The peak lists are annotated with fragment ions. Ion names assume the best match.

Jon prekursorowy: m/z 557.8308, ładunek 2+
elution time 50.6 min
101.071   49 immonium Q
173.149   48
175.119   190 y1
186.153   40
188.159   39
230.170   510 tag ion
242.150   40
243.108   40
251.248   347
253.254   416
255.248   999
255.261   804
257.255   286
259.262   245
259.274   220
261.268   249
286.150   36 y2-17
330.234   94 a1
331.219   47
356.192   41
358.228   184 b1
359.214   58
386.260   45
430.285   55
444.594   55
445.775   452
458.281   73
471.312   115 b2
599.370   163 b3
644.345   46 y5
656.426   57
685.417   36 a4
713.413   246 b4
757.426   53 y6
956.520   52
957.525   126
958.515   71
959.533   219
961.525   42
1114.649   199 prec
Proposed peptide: [+229.1629]-QLQNVQR - fairly confident, 95%
Mods: a TMT 6/10/11-plex tag on the N-terminus | Theoretical neutral mass: 1113.6457 Da | Intensity explained: 27% | Bond coverage: 5 of 6 | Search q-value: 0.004 | Protein: Innexin (inx, A0A8B6GFC8) | Measured neutral mass: 1113.647 Da | Order not shown by the fragments: V5-Q6

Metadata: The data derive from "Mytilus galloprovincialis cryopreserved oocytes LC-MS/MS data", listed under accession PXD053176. The material is from Mytilus galloprovincialis. Sample details: material: oocytes; multiplexed conditions: seawater control, DMSO 1.5 M, ethylene glycol 1.5 M, each cryoprotectant with flash freezing or monitored slow freezing; fraction: 4. The enzyme used for digestion was trypsin. Measurements were performed with LTQ Orbitrap Elite as the instrument.